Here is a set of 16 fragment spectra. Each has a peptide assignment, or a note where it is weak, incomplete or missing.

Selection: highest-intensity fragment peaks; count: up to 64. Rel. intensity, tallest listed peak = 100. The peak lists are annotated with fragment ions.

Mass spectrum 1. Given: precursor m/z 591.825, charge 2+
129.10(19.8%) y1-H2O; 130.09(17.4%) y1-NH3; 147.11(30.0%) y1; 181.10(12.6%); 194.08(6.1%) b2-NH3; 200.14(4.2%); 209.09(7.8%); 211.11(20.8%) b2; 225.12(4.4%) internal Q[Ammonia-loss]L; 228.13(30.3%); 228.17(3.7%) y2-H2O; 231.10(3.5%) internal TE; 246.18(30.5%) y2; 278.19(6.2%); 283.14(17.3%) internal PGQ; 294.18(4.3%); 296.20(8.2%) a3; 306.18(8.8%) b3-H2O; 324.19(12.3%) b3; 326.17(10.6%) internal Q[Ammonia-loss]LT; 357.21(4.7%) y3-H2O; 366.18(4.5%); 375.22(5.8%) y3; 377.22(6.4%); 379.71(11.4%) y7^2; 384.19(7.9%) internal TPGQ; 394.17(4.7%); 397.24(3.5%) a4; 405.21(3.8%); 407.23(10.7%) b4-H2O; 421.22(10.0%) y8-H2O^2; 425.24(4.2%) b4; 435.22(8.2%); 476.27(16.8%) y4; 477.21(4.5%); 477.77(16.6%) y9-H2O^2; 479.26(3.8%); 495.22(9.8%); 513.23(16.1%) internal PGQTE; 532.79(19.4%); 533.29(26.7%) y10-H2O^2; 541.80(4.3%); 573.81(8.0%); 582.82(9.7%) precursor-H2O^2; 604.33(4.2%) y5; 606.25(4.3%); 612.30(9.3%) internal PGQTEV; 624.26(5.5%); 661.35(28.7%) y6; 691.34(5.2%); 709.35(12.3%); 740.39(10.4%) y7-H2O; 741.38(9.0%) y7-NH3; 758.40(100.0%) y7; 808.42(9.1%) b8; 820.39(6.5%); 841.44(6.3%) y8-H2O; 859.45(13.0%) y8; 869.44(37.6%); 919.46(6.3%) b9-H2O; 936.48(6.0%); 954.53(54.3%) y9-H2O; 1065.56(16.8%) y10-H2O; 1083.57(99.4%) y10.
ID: VQ[Ammonia-loss]LTPGQTEVK (confidence 0.40)

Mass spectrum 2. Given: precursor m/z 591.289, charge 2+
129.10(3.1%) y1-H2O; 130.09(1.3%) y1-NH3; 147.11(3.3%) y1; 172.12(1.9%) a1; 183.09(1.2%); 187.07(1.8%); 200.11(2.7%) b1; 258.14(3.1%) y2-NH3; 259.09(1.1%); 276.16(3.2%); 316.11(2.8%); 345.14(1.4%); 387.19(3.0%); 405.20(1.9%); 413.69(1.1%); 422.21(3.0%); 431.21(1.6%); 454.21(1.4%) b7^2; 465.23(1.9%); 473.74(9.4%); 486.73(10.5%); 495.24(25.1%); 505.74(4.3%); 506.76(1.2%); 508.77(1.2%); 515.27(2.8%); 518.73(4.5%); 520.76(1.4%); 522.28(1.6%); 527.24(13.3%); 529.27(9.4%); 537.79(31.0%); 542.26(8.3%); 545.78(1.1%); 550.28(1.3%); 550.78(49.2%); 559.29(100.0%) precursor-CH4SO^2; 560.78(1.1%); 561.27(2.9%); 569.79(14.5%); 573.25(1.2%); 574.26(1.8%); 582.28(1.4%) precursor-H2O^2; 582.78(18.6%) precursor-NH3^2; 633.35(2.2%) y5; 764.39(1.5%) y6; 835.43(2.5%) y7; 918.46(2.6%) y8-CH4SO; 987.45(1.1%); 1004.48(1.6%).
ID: [Carbamyl]-RM[Oxidation]AMAMRQK (confidence 0.40)

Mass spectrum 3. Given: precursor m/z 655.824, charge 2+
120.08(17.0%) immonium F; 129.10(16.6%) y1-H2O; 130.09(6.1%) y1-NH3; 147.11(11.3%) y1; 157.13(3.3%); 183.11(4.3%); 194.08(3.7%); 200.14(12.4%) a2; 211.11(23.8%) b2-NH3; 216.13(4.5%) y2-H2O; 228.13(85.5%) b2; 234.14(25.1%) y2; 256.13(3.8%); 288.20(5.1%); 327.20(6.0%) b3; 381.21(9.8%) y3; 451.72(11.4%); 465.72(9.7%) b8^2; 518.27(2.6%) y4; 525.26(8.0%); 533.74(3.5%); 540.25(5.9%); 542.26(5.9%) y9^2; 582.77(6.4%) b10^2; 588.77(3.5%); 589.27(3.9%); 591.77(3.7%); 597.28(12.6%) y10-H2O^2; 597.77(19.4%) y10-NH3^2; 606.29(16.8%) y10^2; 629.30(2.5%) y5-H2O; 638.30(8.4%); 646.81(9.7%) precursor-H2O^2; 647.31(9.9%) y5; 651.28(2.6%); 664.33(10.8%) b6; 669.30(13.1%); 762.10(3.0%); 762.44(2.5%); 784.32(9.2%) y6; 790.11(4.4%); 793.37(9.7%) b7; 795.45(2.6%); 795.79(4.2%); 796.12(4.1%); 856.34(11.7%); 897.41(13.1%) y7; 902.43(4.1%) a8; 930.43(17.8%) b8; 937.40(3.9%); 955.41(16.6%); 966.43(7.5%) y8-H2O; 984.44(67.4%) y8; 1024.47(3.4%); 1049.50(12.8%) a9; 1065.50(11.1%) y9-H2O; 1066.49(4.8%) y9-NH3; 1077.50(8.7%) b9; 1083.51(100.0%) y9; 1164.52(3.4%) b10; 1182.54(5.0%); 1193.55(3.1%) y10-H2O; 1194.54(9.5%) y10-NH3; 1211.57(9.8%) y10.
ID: VQVSLDEHFSK plus a sodium ion in place of a proton (+21.982 Da), site not determined (confidence 0.90)

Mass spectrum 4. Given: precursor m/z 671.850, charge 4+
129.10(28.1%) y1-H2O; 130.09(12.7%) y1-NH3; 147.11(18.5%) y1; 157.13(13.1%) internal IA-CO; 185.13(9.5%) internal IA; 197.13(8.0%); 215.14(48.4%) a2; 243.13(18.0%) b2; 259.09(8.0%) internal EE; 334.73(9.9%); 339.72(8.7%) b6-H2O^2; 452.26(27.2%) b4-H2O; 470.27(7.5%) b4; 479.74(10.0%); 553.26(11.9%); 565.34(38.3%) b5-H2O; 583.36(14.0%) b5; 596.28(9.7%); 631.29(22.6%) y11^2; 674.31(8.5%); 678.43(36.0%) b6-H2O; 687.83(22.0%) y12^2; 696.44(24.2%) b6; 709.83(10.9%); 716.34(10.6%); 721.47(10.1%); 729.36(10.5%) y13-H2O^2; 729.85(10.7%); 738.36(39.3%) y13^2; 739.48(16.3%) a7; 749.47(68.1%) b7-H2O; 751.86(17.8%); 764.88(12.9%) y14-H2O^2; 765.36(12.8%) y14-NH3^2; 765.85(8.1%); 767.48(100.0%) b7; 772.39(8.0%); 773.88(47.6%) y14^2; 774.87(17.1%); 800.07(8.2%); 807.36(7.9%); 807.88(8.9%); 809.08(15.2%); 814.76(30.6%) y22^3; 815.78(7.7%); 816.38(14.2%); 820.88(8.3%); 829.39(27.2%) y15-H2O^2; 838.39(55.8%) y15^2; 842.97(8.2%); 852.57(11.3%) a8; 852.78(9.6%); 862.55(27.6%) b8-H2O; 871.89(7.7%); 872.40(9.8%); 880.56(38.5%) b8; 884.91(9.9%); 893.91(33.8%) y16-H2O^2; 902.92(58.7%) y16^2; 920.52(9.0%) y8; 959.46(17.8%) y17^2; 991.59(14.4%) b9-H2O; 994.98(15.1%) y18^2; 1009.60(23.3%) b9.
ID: EIARLLALEEATLSTDLQQGYALK plus a calcium ion in place of two protons (+37.947 Da), site not determined (confidence 0.90)

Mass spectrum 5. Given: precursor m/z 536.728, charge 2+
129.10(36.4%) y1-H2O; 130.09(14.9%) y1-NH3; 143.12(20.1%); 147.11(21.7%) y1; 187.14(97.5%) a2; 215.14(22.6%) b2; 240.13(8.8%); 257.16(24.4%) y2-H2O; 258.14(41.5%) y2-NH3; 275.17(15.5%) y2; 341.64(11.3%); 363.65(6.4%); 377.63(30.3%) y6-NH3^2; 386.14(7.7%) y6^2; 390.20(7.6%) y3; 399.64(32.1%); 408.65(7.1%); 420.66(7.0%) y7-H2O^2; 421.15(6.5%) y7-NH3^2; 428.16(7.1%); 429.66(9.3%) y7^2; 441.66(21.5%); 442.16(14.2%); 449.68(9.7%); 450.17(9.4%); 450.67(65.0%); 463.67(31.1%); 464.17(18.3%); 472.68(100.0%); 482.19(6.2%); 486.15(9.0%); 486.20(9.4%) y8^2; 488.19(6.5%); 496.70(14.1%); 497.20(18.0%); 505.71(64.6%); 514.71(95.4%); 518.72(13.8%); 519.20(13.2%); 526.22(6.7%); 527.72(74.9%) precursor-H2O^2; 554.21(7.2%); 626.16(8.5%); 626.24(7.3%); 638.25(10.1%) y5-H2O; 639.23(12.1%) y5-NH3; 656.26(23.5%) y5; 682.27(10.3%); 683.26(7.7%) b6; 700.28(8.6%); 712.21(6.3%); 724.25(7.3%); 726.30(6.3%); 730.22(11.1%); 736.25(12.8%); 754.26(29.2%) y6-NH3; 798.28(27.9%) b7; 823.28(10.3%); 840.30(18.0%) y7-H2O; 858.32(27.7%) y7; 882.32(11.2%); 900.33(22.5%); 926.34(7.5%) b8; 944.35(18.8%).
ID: TLSDVEDQK with a calcium ion in place of two protons (+37.947 Da); the site is not settled (confidence 0.90)

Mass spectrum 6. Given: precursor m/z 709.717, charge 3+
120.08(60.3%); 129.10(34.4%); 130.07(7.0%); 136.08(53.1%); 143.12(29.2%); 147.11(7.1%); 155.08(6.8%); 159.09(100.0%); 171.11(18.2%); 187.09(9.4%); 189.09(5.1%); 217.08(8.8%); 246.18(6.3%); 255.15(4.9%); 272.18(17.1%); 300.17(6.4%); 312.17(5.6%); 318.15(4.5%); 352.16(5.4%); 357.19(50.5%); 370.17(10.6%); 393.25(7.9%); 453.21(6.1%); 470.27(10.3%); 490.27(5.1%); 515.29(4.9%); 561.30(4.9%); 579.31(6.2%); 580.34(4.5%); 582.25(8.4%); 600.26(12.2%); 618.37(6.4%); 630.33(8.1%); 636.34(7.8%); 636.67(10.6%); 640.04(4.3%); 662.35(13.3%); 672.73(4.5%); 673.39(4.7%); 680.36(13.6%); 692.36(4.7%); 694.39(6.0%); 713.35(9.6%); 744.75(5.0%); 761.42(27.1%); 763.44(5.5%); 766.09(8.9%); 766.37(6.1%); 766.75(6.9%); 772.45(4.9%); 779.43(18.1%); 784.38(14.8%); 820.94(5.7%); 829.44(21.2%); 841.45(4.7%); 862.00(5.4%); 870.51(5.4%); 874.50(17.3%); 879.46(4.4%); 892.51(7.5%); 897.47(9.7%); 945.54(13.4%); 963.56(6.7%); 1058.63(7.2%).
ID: no confident match

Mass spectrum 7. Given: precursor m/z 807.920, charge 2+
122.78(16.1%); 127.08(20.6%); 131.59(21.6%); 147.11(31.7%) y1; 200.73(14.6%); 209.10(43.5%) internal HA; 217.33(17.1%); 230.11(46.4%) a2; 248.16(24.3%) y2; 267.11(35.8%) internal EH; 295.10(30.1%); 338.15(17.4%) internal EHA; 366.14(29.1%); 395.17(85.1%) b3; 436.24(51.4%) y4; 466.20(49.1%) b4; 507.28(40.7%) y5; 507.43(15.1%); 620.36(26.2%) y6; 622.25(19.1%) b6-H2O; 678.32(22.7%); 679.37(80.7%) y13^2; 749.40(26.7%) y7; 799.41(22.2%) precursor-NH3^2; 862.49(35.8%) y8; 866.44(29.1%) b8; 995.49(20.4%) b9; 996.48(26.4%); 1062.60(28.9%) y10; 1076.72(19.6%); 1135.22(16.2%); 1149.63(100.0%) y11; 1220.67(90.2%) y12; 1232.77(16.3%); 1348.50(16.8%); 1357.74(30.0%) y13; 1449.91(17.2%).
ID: [Carbamidomethyl]-AEHASSLLELASTTK (confidence 0.70)

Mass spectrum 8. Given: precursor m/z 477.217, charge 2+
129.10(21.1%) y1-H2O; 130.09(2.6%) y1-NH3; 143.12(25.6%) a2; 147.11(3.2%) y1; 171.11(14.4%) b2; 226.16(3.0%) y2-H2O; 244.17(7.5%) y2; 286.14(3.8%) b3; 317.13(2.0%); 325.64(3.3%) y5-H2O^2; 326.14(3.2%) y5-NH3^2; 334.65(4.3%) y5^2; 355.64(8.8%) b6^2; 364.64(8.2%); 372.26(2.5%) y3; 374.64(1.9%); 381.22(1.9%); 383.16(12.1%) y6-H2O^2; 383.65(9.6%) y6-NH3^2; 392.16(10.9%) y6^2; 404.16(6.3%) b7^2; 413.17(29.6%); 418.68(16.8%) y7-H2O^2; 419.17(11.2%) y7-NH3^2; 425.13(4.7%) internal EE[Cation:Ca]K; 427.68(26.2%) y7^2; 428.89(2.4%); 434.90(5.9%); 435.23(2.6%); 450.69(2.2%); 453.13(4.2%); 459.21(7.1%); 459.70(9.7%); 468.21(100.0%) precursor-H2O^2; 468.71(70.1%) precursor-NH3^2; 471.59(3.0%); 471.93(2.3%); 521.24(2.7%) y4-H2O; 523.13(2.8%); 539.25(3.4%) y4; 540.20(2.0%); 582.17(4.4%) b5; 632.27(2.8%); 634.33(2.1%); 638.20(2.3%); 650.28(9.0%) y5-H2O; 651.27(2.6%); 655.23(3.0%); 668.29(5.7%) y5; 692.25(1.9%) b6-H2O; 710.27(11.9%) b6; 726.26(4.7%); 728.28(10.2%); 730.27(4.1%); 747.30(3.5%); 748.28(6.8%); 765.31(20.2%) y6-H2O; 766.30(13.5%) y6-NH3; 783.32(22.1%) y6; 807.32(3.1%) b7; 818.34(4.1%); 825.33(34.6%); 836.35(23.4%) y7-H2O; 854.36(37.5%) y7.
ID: VADEEKPK + a calcium ion in place of two protons (+37.947 Da) (site open) (confidence 0.90)

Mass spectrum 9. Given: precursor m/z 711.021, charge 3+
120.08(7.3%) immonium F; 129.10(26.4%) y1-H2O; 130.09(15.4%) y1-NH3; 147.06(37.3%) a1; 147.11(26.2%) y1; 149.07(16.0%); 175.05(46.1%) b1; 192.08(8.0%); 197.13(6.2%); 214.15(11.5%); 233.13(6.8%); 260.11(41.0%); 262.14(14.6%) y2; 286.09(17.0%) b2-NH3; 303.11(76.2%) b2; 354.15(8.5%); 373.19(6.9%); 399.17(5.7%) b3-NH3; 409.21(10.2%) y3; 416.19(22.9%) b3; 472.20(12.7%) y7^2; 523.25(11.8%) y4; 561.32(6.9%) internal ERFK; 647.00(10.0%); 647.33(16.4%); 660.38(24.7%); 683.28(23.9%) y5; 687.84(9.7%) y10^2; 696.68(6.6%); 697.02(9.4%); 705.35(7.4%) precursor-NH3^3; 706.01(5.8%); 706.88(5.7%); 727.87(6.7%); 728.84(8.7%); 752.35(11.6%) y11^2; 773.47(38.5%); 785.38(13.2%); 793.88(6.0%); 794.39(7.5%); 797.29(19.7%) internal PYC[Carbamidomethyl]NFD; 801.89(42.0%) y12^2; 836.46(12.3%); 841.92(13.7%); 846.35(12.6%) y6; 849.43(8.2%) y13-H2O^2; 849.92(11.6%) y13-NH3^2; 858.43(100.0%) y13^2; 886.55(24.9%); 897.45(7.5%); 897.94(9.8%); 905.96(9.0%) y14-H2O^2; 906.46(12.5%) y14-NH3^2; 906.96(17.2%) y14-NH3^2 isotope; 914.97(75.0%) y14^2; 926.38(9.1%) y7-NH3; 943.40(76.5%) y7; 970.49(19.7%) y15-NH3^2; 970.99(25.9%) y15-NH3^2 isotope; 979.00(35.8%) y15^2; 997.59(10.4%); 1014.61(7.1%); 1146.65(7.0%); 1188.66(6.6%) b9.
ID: [Carbamyl]-MQILVERFKPYC[Carbamidomethyl]NFDK (confidence 0.90)

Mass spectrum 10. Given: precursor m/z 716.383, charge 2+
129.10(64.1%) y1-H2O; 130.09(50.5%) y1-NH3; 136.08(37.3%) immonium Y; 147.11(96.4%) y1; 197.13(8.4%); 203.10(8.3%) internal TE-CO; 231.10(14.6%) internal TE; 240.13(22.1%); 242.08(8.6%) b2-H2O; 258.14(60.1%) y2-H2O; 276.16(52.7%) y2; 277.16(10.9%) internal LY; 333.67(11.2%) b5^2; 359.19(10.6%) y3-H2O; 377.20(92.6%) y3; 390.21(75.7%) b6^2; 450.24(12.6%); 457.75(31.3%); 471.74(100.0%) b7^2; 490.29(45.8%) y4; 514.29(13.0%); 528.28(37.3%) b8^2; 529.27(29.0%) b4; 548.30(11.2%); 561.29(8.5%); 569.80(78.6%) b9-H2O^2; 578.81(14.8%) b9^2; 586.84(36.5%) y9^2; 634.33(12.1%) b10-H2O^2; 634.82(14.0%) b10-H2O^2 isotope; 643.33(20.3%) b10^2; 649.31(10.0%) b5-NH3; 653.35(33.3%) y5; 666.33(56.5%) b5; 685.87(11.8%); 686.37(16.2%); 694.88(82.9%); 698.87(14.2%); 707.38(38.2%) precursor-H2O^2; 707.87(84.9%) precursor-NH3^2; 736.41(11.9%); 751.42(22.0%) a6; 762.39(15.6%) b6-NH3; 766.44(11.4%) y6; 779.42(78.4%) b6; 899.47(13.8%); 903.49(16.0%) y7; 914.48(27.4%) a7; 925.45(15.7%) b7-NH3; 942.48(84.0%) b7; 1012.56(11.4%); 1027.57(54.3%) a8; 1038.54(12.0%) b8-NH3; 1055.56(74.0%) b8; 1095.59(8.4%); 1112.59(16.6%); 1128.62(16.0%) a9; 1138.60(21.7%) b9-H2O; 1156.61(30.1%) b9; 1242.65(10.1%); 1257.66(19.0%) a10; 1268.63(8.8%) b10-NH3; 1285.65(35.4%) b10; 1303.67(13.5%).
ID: [Carbamyl]-SELRHLYLTEK (confidence 0.90)

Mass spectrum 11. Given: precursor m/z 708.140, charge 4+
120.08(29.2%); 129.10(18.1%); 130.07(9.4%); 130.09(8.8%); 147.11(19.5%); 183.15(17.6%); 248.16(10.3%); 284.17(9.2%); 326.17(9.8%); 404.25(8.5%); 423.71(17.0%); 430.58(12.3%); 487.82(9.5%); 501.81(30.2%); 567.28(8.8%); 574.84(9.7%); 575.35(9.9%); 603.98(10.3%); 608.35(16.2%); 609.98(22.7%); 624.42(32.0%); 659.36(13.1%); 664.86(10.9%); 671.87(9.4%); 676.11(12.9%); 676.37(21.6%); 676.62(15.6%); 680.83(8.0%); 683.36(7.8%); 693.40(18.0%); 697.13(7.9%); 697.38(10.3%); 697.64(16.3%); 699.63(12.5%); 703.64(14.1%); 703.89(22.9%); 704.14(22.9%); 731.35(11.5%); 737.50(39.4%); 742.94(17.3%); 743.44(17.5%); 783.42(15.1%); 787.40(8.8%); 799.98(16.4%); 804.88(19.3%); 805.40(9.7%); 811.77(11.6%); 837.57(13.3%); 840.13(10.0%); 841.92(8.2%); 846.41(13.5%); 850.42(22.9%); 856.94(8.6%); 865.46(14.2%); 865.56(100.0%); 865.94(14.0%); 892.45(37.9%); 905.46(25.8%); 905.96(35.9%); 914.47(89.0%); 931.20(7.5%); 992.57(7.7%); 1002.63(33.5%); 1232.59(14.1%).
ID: unassigned

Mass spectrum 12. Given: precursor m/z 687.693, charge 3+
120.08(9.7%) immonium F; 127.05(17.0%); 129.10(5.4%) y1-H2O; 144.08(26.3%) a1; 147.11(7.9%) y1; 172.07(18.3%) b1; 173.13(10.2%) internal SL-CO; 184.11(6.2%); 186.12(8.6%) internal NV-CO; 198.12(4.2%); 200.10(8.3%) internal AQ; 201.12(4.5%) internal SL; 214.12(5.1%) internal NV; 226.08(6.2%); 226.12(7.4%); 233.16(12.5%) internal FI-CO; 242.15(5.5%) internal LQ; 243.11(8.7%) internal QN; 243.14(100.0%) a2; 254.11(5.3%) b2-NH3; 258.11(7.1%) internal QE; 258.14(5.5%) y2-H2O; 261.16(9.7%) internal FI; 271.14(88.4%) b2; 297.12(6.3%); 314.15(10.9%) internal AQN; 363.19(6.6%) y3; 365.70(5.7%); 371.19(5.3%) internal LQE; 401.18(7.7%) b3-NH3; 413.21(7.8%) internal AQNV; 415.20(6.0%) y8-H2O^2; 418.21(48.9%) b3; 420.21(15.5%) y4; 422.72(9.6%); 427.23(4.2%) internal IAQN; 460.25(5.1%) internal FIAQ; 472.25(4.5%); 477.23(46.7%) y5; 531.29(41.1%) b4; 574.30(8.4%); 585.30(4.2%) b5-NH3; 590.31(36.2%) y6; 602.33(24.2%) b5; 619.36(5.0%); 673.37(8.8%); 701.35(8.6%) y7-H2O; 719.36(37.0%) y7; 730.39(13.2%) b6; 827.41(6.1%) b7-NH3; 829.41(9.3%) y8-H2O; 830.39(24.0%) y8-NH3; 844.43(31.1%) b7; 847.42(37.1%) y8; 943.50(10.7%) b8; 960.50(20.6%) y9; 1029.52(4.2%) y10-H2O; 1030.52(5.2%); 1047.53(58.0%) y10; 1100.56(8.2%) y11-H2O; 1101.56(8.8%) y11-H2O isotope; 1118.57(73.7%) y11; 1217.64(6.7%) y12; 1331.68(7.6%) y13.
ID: [Carbamidomethyl]-NVFIAQNVASLQELGGSEK (confidence 0.85)

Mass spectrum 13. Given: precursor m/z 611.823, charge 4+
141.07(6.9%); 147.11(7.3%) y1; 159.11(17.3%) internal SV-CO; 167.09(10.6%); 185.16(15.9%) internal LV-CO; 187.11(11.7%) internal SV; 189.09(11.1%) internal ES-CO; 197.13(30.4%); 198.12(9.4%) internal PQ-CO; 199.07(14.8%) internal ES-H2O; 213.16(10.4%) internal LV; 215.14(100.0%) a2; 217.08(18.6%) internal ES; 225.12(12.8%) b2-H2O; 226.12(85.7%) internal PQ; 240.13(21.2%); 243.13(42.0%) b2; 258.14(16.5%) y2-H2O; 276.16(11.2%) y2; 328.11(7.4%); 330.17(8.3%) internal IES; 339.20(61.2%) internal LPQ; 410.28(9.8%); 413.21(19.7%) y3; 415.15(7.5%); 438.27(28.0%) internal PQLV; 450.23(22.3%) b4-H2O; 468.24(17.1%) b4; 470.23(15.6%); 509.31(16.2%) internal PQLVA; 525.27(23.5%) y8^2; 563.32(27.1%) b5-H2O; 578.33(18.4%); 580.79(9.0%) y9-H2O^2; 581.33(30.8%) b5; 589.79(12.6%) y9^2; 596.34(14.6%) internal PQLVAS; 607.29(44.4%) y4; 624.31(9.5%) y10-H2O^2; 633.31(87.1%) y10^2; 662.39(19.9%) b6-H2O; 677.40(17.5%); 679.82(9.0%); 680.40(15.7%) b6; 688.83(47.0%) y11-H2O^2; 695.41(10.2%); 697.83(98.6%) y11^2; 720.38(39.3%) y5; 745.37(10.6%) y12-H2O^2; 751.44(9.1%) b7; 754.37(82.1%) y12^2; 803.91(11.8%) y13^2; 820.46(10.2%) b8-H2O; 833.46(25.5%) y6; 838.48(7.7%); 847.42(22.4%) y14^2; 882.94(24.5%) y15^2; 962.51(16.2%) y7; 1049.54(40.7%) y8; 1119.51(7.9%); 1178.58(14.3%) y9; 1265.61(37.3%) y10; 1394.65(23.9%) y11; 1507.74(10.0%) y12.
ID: ELPQLVASVIESESEILH[Carbamidomethyl]HEK (confidence 0.40) / ELPQLVASVIESESEILHH[Carbamidomethyl]EK (confidence 0.35)
Too few site-determining ions to place the modification firmly.

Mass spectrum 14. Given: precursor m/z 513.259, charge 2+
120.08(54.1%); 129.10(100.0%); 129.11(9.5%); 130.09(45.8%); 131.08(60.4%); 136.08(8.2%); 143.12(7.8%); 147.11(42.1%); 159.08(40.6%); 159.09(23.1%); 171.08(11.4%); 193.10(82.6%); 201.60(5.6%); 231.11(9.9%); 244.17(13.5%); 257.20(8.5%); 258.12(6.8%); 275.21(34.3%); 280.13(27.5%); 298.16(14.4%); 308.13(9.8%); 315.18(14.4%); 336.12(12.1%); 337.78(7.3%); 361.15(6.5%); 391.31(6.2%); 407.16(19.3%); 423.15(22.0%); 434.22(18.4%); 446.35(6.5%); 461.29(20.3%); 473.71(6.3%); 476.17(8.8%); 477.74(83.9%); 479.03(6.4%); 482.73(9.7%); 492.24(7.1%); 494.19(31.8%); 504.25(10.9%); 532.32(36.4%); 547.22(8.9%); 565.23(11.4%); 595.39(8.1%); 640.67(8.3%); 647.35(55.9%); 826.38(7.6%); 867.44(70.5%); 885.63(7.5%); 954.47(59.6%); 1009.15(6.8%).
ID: unassigned

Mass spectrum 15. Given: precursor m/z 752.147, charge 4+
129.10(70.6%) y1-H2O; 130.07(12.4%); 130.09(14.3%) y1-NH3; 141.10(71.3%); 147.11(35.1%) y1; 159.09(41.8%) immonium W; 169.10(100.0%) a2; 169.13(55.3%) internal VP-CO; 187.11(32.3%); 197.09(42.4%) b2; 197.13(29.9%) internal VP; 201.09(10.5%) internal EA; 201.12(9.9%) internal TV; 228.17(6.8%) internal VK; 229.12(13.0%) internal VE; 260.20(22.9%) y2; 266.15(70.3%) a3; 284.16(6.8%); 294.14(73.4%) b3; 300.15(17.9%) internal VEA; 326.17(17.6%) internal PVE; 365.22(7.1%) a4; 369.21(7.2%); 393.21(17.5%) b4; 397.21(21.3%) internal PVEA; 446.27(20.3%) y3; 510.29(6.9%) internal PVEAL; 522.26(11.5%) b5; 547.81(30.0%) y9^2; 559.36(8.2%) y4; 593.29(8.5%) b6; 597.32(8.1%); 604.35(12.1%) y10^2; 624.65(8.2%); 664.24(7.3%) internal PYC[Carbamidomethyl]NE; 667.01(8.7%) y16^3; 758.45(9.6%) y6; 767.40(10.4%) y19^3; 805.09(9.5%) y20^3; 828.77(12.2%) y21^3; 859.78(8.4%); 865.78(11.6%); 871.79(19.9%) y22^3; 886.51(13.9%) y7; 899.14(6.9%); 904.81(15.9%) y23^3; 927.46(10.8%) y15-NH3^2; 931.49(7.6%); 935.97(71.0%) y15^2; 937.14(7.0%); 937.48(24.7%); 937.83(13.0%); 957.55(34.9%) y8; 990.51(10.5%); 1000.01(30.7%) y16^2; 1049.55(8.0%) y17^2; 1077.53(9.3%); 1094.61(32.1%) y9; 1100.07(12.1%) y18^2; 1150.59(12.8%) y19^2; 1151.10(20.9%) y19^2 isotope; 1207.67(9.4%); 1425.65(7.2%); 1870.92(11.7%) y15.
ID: D[Dehydrated]VPVEALTTVKPYC[Carbamidomethyl]NEIHAQAQLWLK (confidence 0.85)

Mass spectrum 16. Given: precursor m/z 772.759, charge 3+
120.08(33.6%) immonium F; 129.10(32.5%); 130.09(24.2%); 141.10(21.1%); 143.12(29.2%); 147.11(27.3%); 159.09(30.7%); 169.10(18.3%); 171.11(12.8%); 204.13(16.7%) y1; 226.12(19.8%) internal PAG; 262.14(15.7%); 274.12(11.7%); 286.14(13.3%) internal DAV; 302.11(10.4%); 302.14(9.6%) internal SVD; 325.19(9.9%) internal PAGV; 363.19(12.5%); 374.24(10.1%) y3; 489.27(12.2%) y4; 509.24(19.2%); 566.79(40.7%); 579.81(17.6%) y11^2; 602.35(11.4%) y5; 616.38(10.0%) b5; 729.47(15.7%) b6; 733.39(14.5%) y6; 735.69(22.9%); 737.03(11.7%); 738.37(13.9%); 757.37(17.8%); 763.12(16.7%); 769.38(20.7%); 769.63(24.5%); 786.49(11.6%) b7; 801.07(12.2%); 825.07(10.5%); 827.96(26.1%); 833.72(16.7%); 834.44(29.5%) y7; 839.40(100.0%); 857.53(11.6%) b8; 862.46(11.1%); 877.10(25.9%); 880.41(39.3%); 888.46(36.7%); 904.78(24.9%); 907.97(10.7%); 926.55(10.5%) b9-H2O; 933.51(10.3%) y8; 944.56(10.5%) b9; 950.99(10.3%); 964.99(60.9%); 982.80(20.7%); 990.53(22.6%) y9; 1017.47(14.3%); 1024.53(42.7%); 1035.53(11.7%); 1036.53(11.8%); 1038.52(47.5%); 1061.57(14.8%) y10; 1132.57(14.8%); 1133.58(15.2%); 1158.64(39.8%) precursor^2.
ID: KLNLFIGASVDPAGVTMIDAVK[Carbamidomethyl] (confidence 0.30) / KLNLFIGASVDPAGVTMID[Carbamidomethyl]AVK (confidence 0.20)
Too few site-determining ions to place the modification firmly.

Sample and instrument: Digestion enzyme: trypsin. Mass spectrometer: Orbitrap Exploris 480. Fragmentation method: HCD.